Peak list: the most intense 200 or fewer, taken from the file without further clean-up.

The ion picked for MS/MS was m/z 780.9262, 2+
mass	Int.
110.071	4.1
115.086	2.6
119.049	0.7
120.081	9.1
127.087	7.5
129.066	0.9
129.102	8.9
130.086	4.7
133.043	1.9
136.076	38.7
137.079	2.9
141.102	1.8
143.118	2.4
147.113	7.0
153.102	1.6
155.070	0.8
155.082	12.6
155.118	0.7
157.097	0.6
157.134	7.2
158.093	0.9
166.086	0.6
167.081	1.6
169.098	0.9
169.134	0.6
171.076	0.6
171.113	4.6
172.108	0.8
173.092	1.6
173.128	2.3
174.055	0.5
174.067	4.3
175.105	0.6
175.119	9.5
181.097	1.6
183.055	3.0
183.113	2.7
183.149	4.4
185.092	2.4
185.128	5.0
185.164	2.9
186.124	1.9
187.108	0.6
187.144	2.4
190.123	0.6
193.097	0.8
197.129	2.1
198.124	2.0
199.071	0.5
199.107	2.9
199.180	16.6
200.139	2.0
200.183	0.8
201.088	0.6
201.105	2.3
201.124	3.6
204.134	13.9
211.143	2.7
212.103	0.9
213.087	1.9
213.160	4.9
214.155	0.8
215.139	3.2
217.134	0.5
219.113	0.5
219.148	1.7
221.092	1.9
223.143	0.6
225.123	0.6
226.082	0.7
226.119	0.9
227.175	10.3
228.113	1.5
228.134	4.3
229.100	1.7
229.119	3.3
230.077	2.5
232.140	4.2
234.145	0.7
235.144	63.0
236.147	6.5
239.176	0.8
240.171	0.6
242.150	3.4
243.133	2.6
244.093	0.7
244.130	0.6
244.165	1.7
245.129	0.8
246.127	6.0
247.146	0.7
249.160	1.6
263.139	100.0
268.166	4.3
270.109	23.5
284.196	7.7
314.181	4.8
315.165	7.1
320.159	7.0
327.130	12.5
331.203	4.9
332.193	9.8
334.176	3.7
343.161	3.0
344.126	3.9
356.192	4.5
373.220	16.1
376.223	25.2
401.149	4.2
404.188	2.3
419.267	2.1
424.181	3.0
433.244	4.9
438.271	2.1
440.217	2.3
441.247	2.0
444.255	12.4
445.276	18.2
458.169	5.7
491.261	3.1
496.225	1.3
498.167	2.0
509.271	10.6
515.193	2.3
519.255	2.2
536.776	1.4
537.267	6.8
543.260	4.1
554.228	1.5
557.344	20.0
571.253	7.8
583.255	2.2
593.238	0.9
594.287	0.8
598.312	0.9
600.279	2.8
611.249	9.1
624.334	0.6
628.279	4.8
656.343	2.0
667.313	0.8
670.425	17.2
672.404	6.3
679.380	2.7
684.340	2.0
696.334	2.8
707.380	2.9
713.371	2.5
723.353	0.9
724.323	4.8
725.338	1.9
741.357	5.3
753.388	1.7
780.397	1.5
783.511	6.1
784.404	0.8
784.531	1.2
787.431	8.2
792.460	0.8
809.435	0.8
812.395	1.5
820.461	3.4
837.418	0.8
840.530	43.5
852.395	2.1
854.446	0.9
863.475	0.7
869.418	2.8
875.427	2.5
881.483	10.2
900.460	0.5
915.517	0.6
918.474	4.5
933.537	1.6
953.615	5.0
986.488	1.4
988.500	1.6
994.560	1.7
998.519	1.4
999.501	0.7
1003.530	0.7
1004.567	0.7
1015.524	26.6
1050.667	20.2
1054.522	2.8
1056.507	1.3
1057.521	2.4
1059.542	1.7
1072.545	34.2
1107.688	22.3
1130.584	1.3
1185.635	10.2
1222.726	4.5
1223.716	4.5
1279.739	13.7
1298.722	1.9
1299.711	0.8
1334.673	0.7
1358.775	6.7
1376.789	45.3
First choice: YVLLGPMDNILQGK
Match confidence: high, 99%
PTMs: none; Elemental formula: C71H117N17O20S; Mass error: -0.2 ppm; Matched intensity: 40%
Interpreted peaks: 129.10 -> y1-18, 130.09 -> y1-17, 136.08 -> imm. Y, 137.08 -> imm. Y M+1, 147.11 -> y1, 186.12 -> y2-18, 187.11 -> y2-17, 204.13 -> y2, 235.14 -> a2, 236.15 -> a2 M+1, 245.13 -> b2-18, 263.14 -> b2, 268.17 -> internal LGP, 284.20 -> internal LLG, 314.18 -> y3-18, 315.17 -> y3-17, 332.19 -> y3, 343.16 -> internal DNI, 344.13 -> internal PMD, 376.22 -> b3, 401.15 -> internal GPMD, 445.28 -> y4, 458.17 -> internal PMDN, 536.78 -> y10^2+, 571.25 -> internal PMDNI, 672.40 -> y6, 684.34 -> internal PMDNIL, 787.43 -> y7, 900.46 -> y8-18, 918.47 -> y8, 1015.52 -> y9, 1072.55 -> y10, 1185.64 -> y11, 1298.72 -> y12

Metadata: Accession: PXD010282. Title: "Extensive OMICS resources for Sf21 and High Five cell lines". Organisms in this study: Spodoptera frugiperda and Trichoplusia ni. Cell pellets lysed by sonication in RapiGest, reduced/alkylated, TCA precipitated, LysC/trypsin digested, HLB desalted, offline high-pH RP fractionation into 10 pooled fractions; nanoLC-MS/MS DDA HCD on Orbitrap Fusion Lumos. Sample details: strain: Sf21; material: cells; extract: tryptic peptides, high pH reversed-phase prefractionated; method: MaxQuant Andromeda peak list, HCD FTMS. The proteins underwent trypsin digestion. Fragments with a clear isotope pattern were recalculated as singly charged ions.